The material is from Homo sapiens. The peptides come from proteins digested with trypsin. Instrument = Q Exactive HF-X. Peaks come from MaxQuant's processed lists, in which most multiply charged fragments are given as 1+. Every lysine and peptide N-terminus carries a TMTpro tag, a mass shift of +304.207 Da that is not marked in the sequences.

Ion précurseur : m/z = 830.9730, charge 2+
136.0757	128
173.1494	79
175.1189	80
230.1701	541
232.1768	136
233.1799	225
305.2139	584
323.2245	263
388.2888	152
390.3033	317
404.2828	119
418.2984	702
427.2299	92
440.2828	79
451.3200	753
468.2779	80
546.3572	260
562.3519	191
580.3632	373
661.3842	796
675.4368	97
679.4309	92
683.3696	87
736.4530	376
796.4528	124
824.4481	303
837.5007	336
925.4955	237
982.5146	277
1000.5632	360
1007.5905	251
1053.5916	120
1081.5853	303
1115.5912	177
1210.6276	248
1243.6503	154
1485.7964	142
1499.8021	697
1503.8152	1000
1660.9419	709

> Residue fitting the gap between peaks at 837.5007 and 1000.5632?
Spacing 163.0625 -> tyrosine (Y), residue mass 163.0633.

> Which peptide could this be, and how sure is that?
LQDYTGVEK
ID confidence: near certain

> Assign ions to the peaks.
y1 = 451.32 | y2 = 580.36 | y3 = 679.43 | y4 = 736.45 | y5 = 837.50 | y6 = 1000.56 | y7 = 1115.59 | y8 = 1243.65 | b1 = 418.30 | b2 = 546.36 | b3 = 661.38 | b4 = 824.45 | b5 = 925.50 | b6 = 982.51 | b7 = 1081.59 | b8 = 1210.63 | y2-H2O = 562.35 | a1 = 390.30 | a4 = 796.45 | a7 = 1053.59 | precursor = 1660.94 | imm. Y = 136.08 | whole tag = 305.21

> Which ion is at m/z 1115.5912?
m/z 1115.5912 is identified as y7, representing the last 7 residues (DYTGVEK), charge 1+.